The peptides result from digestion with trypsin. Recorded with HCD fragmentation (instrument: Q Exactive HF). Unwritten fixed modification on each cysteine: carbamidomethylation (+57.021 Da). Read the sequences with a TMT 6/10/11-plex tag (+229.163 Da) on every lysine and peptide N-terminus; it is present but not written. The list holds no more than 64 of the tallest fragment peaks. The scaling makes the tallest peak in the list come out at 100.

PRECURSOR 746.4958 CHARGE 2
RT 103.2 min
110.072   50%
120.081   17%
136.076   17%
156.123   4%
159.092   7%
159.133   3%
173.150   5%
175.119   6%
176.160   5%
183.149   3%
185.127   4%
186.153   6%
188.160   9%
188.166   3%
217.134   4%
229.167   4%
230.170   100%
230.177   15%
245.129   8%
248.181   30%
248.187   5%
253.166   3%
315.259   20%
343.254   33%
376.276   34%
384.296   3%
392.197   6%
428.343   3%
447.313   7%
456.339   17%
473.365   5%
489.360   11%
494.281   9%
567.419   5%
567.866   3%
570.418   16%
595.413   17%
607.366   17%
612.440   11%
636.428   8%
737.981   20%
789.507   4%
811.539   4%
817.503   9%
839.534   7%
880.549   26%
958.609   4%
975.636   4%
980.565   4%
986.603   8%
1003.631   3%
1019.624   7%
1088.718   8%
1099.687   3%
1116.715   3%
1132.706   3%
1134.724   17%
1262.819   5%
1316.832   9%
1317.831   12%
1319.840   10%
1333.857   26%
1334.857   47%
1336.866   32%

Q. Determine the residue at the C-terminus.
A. Lysine, written K.

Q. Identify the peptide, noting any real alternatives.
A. IIRPFFLK [secure, 99%]

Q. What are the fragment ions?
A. {"Imm-F": 120.08, "intact tag": 230.17, "a1": 315.26, "b1": 343.25, "y1": 376.28, "int. PFF": 392.20, "a2": 428.34, "b2": 456.34, "y2": 489.36, "b3-NH3": 595.41, "b3": 612.44, "y3": 636.43, "p-NH3^2": 737.98, "b5-NH3": 839.53, "y5": 880.55, "a6": 975.64, "b6-NH3": 986.60, "b6": 1003.63, "y6-NH3": 1019.62, "a7": 1088.72, "b7-NH3": 1099.69, "b7": 1116.72, "y7-NH3": 1132.71}

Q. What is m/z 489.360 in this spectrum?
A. The m/z 489.360 peak is y2, meaning the last 2 residues (LK), charge 1+.

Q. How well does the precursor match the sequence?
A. The error is +1.8 ppm, given a calculated m/z of 746.4944.

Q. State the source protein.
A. Receptor expression-enhancing protein 5 (REEP5, Q00765), residues 140 to 147.